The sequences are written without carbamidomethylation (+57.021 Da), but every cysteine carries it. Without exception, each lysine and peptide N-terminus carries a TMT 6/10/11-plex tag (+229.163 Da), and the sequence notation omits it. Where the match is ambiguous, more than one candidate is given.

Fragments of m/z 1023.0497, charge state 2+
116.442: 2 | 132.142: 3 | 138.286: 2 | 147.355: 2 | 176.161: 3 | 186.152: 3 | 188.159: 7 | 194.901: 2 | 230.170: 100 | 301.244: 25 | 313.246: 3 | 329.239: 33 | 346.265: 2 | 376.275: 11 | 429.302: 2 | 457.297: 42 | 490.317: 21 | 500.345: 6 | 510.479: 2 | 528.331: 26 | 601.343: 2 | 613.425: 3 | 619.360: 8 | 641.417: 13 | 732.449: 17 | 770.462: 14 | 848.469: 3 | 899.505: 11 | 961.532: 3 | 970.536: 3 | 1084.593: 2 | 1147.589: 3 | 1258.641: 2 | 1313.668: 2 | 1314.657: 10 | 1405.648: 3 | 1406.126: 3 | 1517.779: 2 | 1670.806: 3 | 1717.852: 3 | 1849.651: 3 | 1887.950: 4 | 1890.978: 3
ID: VQALEEANNDLENK [almost certain, 99%]
Modifications: only the fixed ones
Theoretical neutral mass: 2044.0842 Da
Explained intensity: 83%
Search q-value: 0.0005
Source protein: Keratin, type I cytoskeletal 9 (KRT9, P35527)
Protein's organism: Homo sapiens
Precursor neutral mass: 2044.085 Da
Order not shown by the fragments: N9-D10
Fragment matches:
| m/z | ion |
|---|---|
| 230.170 | whole tag |
| 457.297 | b2 |
| 329.239 | b1 |
| 528.331 | b3 |
| 301.244 | a1 |
| 490.317 | y2 |
| 732.449 | y4 |
| 770.462 | b5 |
| 641.417 | b4 |
| 899.505 | b6 |
| 376.275 | y1 |
| 619.360 | y3 |
| 500.345 | a3 |
| 970.536 | b7 |
| 613.425 | a4 |
| 961.532 | y6 |
| 1313.668 | b10 |
| 1517.779 | y11 |
| 429.302 | a2 |
| 1084.593 | b8 |
| 601.343 | y3-H2O |

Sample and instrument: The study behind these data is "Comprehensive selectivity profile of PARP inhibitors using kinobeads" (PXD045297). Taxonomy: Homo sapiens. Sample details: material: lysate mix of HEK293, K-562, HepG2 cells and placenta; method: kinobeads pull-down, TMT labelled. Proteolysis was carried out with trypsin.